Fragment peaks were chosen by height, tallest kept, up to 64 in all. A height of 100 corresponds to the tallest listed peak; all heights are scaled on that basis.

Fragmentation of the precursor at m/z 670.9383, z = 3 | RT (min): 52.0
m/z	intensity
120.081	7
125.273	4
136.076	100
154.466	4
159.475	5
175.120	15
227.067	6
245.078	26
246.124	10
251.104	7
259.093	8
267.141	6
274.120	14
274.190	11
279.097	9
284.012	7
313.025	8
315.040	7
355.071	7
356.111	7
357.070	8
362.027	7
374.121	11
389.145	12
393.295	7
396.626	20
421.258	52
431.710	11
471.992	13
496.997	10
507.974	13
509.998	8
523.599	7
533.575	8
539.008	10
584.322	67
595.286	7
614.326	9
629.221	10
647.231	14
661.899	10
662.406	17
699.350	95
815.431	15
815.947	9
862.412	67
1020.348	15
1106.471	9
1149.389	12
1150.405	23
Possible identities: {"SWDEEEEDEYDYFVR": 0.99}
Modifications: none; Explained intensity: 69%; Backbone bonds with an ion: 10 of 14; Source protein: SHC SH2 domain-binding protein 1 (SHCBP1, Q8NEM2); Protein's organism: Homo sapiens; Measured neutral mass: 2009.793 Da; Stretches of unproven order: S1-W2, E6-D8
Matched peaks: imm. F (120.08); imm. Y (136.08); y1 (175.12); internal DE-H2O (227.07); internal DE (245.08); a2 (246.12); internal YD-CO (251.10); internal EE (259.09); b2 (274.12); y2 (274.19); internal YD (279.10); internal DEE-H2O (356.11); internal DEE (374.12); b3 (389.15); y3 (421.26); y6 2+ (431.71); y4 (584.32); b5-H2O (629.22); b5 (647.23); y5 (699.35); y6 (862.41); b8 (1020.35); b9 (1149.39)

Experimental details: In terms of species, the sample is from Homo sapiens. Proteins were proteolysed with trypsin. Note that fragmentation was by HCD.